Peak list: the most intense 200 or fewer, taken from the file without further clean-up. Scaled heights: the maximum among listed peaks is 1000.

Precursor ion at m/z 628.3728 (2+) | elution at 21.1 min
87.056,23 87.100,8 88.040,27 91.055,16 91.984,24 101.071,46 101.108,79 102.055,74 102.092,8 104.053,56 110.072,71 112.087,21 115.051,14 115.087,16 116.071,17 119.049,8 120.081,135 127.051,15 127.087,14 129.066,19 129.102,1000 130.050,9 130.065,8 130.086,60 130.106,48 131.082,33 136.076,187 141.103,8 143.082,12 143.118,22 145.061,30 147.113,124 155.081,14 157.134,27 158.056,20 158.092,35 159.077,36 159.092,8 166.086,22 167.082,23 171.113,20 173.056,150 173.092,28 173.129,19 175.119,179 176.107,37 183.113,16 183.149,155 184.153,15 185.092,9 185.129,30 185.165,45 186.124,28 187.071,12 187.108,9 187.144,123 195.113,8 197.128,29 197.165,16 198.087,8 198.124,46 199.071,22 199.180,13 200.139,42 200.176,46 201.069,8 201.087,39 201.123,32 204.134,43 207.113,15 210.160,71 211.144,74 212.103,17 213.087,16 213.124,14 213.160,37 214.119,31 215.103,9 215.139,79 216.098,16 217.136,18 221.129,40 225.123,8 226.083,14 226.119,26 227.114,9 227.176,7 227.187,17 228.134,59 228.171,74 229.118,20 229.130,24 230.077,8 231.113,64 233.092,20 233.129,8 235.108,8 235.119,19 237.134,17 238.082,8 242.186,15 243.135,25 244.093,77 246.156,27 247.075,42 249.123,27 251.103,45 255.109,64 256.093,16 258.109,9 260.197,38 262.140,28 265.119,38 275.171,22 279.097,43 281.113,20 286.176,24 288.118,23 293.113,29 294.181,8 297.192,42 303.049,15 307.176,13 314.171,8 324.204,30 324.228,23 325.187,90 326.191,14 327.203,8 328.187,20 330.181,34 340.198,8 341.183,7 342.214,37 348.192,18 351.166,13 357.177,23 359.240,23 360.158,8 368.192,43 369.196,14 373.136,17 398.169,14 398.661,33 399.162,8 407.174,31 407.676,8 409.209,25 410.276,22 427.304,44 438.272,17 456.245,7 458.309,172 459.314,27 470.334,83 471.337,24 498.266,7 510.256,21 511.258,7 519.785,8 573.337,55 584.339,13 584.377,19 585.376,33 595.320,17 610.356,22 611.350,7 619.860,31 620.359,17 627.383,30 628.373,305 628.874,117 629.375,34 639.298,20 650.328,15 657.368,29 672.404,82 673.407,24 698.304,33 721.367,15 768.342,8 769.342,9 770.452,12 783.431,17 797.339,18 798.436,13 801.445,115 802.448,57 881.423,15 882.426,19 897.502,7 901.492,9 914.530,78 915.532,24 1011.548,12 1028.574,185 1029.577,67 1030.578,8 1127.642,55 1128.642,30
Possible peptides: {"KVNLEVDVLAR": "99%"}
Modifications: none; Elemental formula: C55H98N16O17; Theoretical neutral mass: 1254.7296 Da; Precursor error: +1.2 ppm; Explained intensity: 33%; Cleavages seen: 10 of 10; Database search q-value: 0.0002; Neutral mass: 1254.731 Da; Residues whose order the peaks leave open: none
Fragment matches:
- 175.12: y1
- 246.16: y2
- 359.24: y3
- 458.31: y4
- 573.34: y5
- 672.40: y6
- 801.45: y7
- 914.53: y8
- 1028.57: y9
- 1127.64: y10
- 228.17: b2
- 342.21: b3
- 584.34: b5
- 798.44: b7
- 897.50: b8
- 158.09: y1-NH3
- 229.13: y2-NH3
- 783.43: y7-H2O
- 1011.55: y9-NH3
- 210.16: b2-H2O
- 211.14: b2-NH3
- 324.20: b3-H2O
- 325.19: b3-NH3
- 438.27: b4-NH3
- 101.11: a1
- 200.18: a2
- 619.86: precursor-NH3 2+
- 628.37: precursor 2+
- 314.17: internal-VDV
- 327.20: internal-VNL
- 328.19: internal-DVL
- 357.18: internal-NLE
- 456.25: internal-VNLE
- 87.06: imm(N)
- 88.04: imm(D)
- 102.06: imm(E)
- 112.09: imm(R-NH3)
- 326.19: b3-NH3 M+1
- 459.31: y4 M+1
- 620.36: precursor-NH3 2+ M+1
- 628.87: precursor 2+ M+1
- 629.38: precursor 2+ M+2
- 673.41: y6 M+1
- 802.45: y7 M+1
- 915.53: y8 M+1
- 1029.58: y9 M+1
- 1030.58: y9 M+2
- 1128.64: y10 M+1

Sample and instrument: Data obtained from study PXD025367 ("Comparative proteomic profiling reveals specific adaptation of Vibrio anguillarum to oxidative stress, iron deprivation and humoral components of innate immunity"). The specimen is from Vibrio anguillarum. Proteolytic enzyme: trypsin. Acquired on Q Exactive with HCD.